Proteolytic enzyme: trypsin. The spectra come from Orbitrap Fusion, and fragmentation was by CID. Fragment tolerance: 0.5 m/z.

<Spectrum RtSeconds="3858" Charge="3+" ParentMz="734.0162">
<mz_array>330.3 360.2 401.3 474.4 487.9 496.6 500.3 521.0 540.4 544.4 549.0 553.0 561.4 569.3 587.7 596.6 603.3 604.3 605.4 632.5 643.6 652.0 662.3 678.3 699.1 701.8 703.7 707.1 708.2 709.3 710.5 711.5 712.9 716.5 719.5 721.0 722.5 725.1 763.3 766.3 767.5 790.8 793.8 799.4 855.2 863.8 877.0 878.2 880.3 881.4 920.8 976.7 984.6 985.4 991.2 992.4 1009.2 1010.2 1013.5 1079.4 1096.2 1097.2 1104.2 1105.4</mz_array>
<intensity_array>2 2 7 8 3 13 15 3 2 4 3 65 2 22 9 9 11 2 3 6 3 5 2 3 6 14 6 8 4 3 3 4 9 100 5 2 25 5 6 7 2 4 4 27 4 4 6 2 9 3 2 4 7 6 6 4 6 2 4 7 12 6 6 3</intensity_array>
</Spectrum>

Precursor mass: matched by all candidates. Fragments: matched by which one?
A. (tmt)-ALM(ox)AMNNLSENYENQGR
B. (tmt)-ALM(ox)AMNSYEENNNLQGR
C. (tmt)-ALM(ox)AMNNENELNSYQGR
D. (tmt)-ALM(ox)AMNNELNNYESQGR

A, which is (tmt)-ALM(ox)AMNNLSENYENQGR.

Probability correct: 95%
Marked peaks:
474.4,y4+
553.0,b8++
587.7,b9-H2O++ or b9-NH3++
603.3,y5+
604.3,y5+ isotope
605.4,y10++
662.3,y11++
763.3,b5+
766.3,y6+
767.5,y6+ isotope
799.4,b12++
880.3,y7+
881.4,y7+ isotope
1096.2,y9+
1097.2,y9+ isotope